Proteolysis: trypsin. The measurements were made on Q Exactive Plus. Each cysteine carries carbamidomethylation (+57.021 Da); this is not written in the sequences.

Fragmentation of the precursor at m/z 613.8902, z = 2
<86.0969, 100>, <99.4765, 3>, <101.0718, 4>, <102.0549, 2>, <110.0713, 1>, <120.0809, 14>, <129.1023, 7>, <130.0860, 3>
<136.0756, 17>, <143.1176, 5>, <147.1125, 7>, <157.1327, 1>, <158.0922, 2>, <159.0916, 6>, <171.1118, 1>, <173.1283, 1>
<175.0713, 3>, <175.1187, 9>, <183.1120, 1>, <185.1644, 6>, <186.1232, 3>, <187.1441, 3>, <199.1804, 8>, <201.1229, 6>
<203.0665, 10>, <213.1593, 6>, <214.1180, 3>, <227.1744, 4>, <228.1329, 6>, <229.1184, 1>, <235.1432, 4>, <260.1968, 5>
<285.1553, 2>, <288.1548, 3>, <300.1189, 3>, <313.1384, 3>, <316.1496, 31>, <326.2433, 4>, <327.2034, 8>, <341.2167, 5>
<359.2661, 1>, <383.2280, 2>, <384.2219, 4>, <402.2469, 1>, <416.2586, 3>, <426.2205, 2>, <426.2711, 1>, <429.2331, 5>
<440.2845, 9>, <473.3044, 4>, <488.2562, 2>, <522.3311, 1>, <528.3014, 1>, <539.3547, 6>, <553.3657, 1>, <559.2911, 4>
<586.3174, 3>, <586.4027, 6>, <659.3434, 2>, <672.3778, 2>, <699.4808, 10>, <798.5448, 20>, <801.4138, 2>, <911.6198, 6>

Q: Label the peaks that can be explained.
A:
y1	147.1125
y2	260.1968
y3	359.2661
y4	473.3044
y6	699.4808
y7	798.5448
y8	911.6198
b2	203.0665
b3	316.1496
b4	429.2331
b5	528.3014
y1-H2O	129.1023
y1-NH3	130.0860
a2	175.0713
a3	288.1548
internal-IV-CO	185.1644
internal-NV-CO	186.1232
internal-LI-CO	199.1804
internal-DL-CO	201.1229
internal-IV	213.1593
internal-NV	214.1180
internal-LI	227.1744
internal-LN	228.1329
internal-DL	229.1184
internal-LIV	326.2433
internal-LNV	327.2034
internal-ILN	341.2167
internal-VILN	440.2845
Imm-L/I	86.0969

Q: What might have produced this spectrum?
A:
- SDLIVILNVLK - near certain, 99%

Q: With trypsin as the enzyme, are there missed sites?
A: No missed sites.

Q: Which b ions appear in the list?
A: b2, b3, b4 and b5.

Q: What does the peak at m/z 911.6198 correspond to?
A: The annotation at m/z 911.6198 is y8, which stands for the last 8 residues (IVILNVLK), charge 1+.